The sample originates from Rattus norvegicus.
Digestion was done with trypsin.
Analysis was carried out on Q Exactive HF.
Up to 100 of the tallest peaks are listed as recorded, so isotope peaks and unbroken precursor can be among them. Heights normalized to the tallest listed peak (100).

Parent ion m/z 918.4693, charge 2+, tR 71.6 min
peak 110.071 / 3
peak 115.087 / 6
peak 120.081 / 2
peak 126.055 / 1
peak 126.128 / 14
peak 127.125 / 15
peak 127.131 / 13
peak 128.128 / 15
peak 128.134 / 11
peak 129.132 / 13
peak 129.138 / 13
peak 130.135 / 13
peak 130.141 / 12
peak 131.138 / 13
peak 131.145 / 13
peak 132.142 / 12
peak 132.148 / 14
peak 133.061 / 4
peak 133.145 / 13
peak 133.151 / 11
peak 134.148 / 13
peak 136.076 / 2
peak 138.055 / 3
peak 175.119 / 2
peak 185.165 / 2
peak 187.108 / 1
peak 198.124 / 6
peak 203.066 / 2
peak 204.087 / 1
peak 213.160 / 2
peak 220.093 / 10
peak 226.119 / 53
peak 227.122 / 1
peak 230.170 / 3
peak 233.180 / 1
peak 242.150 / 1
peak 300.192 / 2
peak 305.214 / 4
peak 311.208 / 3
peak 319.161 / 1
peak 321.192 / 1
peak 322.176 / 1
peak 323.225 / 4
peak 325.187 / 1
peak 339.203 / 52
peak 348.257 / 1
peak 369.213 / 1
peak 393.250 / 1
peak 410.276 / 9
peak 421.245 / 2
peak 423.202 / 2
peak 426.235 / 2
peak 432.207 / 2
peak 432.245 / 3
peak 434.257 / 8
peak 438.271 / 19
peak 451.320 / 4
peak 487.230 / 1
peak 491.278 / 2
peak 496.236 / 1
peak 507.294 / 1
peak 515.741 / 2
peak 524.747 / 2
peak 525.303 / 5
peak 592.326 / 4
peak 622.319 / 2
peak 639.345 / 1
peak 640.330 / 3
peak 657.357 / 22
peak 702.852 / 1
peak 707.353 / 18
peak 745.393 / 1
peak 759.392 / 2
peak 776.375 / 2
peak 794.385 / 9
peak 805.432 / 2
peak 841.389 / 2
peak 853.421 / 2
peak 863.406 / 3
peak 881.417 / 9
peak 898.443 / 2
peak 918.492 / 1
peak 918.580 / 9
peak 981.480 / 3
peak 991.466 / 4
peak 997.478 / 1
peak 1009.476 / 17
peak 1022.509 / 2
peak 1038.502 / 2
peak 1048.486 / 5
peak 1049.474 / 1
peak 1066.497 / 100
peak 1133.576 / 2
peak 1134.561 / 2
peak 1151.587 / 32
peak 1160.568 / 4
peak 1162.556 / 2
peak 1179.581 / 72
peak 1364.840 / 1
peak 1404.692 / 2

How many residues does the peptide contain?
15 amino acid residues.

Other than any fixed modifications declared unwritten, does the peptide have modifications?
Yes. What should be reported: a TMTpro tag on the N-terminus.

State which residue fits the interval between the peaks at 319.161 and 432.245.
Observed difference: 113.084. Matching residue: leucine or isoleucine (L/I). Residue mass: 113.084.

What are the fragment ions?
220.093,y2 +SN
319.161,y3 +V
432.245,y4 +L
657.357,y6 +PQ
434.257,b1 +[TMTpro]-E
491.278,b2 +G
592.326,b3 +T
707.353,b4 +D
794.385,b5 +S
881.417,b6 +S
1009.476,b7 +Q
1066.497,b8 +G
1179.581,b9 +I
1404.692,b11 +PQ
203.066,y2-NH3
639.345,y6-H2O
640.330,y6-NH3
776.375,b5-H2O
863.406,b6-H2O
991.466,b7-H2O
1048.486,b8-H2O
1049.474,b8-NH3
1162.556,b9-NH3
853.421,a6
981.480,a7
1038.502,a8
1151.587,a9
185.165,internal-LV-CO
187.108,internal-VS
198.124,internal-PQ-CO
213.160,internal-LV
226.119,internal-PQ
242.150,internal-QL
300.192,internal-LVS
339.203,internal-IPQ
438.271,internal-PQLV
525.303,internal-PQLVS
305.214,cleaved tag
126.128,reporter ion
127.125,reporter ion
127.131,reporter ion
128.128,reporter ion
128.134,reporter ion
129.132,reporter ion
129.138,reporter ion
130.135,reporter ion
130.141,reporter ion
131.138,reporter ion
131.145,reporter ion
132.142,reporter ion
132.148,reporter ion
133.145,reporter ion
133.151,reporter ion
134.148,reporter ion
227.122,internal-PQ iso1

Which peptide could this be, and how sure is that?
  [TMTpro]-EGTDSSQGIPQLVSN, probability 99%

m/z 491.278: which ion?
The identity of the m/z 491.278 peak is b2: the first 2 residues (EG), charge 1+.

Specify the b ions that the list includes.
b1, b2, b3, b4, b5, b6, b7, b8, b9 and b11.

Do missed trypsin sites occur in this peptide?
Missed sites: 0.